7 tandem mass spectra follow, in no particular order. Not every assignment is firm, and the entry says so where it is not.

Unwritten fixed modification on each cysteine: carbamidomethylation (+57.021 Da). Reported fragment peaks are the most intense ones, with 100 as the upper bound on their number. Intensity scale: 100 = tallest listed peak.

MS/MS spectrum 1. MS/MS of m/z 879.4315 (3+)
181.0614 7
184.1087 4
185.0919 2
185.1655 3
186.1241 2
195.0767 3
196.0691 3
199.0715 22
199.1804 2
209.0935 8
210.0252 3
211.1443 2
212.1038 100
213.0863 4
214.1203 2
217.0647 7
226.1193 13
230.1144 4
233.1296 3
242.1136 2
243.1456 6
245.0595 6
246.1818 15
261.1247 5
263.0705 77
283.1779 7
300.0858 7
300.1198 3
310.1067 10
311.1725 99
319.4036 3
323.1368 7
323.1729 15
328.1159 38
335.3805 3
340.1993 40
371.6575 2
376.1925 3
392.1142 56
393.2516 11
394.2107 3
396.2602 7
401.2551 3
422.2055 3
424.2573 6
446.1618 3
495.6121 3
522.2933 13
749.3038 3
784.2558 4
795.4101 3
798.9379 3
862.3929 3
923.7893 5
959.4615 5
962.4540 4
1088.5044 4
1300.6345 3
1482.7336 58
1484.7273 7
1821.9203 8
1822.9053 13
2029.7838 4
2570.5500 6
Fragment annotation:
* 199.0715 = b2-CH4SO
* 245.0595 = b2-H2O
* 246.1818 = y2
* 263.0705 = b2
* 311.1725 = PNV internal
* 328.1159 = b3-CH4SO
* 340.1993 = PNK internal
* 392.1142 = b3
* 393.2516 = y3
* 424.2573 = PNVI internal
* 522.2933 = y4
* 749.3038 = PYTEEE internal
* 962.4540 = b9-CH4SO
* 1482.7336 = y12
* 1821.9203 = y15
Top candidate: M[Oxidation]DEPNVIPNKPYTEEELVEFVK (confidence 90%)

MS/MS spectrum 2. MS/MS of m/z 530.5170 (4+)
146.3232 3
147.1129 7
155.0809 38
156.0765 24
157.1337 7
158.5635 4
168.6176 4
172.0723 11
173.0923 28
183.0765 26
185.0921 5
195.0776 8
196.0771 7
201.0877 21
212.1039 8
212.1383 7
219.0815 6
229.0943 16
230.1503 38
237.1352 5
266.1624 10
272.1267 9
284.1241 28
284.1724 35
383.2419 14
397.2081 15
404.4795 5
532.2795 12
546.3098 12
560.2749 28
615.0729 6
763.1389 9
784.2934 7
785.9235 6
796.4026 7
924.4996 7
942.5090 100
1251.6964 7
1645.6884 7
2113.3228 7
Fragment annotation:
* 147.1129 = y1
* 229.0943 = GGN internal
* 266.1624 = y2-H2O
* 272.1267 = b3
* 284.1241 = PGE internal
* 284.1724 = y2
* 383.2419 = y3
* 397.2081 = PGEL internal
* 546.3098 = y4
* 560.2749 = PGELY internal
* 924.4996 = y8-H2O
* 942.5090 = y8
Top candidate: AAEAGGNFETTKPGELYVHK (confidence 90%)

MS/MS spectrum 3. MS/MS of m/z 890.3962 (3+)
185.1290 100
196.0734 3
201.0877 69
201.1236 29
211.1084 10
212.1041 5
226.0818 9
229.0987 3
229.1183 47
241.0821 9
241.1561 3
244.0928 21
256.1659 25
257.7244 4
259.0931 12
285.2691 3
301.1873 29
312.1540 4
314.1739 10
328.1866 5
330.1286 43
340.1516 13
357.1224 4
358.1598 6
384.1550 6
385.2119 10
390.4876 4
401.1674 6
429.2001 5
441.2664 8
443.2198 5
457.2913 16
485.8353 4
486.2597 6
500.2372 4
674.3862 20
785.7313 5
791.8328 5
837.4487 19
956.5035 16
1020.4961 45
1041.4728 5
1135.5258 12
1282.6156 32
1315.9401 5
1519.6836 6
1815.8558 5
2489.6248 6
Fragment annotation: no assignments
Top candidate: unidentified

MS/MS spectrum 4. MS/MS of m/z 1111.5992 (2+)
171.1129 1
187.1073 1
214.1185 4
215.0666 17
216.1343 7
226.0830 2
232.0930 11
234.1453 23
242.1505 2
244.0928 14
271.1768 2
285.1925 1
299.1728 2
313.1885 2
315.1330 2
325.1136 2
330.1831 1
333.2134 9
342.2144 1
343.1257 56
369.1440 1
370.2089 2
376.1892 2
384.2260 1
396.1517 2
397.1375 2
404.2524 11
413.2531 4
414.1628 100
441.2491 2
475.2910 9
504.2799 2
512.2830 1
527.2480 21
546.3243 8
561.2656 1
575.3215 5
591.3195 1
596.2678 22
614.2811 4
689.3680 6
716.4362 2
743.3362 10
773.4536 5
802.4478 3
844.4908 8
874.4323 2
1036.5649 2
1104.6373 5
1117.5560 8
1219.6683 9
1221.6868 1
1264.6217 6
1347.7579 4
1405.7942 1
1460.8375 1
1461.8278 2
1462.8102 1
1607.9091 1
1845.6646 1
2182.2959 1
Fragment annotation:
* 216.1343 = y2-H2O
* 234.1453 = y2
* 333.2134 = y3
* 404.2524 = y4
* 689.3680 = y12-NH3^2
Top candidate: TVVPGTCIHGWRFPLPAVSK (confidence 50%)

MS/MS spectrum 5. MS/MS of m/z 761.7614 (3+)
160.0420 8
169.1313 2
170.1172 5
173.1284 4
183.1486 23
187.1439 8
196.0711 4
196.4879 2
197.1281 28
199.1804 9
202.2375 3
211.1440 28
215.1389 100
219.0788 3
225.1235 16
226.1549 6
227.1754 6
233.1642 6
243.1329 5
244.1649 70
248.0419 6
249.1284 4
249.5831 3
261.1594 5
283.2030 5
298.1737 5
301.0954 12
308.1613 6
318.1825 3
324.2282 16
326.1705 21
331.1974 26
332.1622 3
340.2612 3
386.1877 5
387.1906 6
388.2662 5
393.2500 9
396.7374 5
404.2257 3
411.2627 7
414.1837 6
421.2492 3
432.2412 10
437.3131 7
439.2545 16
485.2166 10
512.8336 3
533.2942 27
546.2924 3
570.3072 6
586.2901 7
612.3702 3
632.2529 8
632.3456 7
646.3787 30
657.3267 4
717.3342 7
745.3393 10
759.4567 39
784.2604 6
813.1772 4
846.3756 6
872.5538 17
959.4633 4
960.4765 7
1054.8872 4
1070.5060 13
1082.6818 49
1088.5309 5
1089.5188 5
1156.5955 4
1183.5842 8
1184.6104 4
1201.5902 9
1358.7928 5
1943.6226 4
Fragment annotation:
* 183.1486 = IP-CO internal
* 199.1804 = LI-CO internal
* 211.1440 = IP internal
* 215.1389 = a2
* 219.0788 = M[Oxidation]A internal
* 225.1235 = b2-H2O
* 226.1549 = y2-H2O
* 227.1754 = LI internal
* 243.1329 = b2
* 244.1649 = y2
* 301.0954 = HM[Dioxidation] internal
* 324.2282 = IPL internal
* 326.1705 = b3-H2O
* 331.1974 = y3
* 332.1622 = LM[Oxidation]A internal
* 340.2612 = LIL internal
* 432.2412 = y4
* 437.3131 = IPLI internal
* 439.2545 = b4-H2O
* 485.2166 = ALHM[Dioxidation] internal
* 533.2942 = y5
* 586.2901 = b5-H2O
* 646.3787 = y6
* 657.3267 = b6-H2O
* 759.4567 = y7
* 872.5538 = y8
* 1070.5060 = b9-H2O
* 1082.6818 = y10
* 1088.5309 = b9
* 1183.5842 = b10-H2O
* 1201.5902 = b10
* 1358.7928 = y12
Top candidate: ELTLM[Oxidation]ALHM[Dioxidation]IPLILLTTSPK (confidence 90%)

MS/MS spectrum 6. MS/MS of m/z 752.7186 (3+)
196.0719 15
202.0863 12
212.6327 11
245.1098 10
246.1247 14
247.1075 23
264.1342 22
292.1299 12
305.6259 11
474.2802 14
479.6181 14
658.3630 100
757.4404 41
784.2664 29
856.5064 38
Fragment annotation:
* 264.1342 = a2
* 292.1299 = b2
* 658.3630 = y8
* 757.4404 = y9
* 856.5064 = y10
Top candidate: QYPVVDHEFDAVVVGAGGAGLR (confidence 60%)

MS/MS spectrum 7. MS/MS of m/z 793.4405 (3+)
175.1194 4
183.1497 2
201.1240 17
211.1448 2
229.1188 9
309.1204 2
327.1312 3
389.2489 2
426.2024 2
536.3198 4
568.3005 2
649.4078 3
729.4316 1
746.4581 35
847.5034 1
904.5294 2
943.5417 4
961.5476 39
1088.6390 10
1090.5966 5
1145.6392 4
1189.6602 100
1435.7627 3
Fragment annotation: no assignments
Top candidate: none found

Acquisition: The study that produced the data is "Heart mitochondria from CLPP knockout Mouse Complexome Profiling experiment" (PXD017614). The sample was taken from Mus musculus. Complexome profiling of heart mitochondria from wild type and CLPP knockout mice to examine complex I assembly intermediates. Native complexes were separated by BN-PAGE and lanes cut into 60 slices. Proteolytic enzyme: trypsin. Instrument = Q Exactive. Fragments with a clear isotope pattern were recalculated as singly charged ions.